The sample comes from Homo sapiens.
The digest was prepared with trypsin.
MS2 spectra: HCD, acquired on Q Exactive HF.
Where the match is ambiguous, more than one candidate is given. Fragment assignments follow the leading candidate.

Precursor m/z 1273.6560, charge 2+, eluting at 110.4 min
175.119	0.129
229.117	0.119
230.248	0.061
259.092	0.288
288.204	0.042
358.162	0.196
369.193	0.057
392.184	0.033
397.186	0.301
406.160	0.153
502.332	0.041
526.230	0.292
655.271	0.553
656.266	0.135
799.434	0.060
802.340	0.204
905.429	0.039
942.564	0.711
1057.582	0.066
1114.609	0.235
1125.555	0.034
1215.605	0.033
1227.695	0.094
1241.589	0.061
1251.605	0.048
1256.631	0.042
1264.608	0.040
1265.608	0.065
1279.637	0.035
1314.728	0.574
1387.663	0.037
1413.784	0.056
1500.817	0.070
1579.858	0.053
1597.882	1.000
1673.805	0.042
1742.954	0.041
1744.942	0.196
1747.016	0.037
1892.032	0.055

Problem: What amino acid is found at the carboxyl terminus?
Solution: Arginine, written R.

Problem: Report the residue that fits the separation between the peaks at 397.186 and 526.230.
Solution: The observed gap, 129.044, agrees with the residue mass of glutamate (E), 129.043.

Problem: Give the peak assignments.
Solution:
ion	m/z
y1 +R	175.119
y2 +L	288.204
y4 +TL	502.332
y8	942.564
y9 +D	1057.582
y10 +G	1114.609
y11 +L	1227.695
y12 +S	1314.728
y13 +V	1413.784
y14 +S	1500.817
y15 +P	1597.882
y15(2+)	799.434
y16 +F	1744.942
y17 +F	1892.032
b3 +(pyro)-QWV	397.186
b4 +E	526.230
b5 +E	655.271
b6 +F	802.340
y15-H2O	1579.858
a3	369.193
int. VE	229.117
int. EE	259.092
int. VEE	358.162
int. EEF	406.160

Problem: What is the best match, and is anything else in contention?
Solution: (pyro)-QWVEEFFPSVSLGDPTLETLLR
P(correct): 0.99

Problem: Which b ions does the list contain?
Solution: b3, b4, b5 and b6.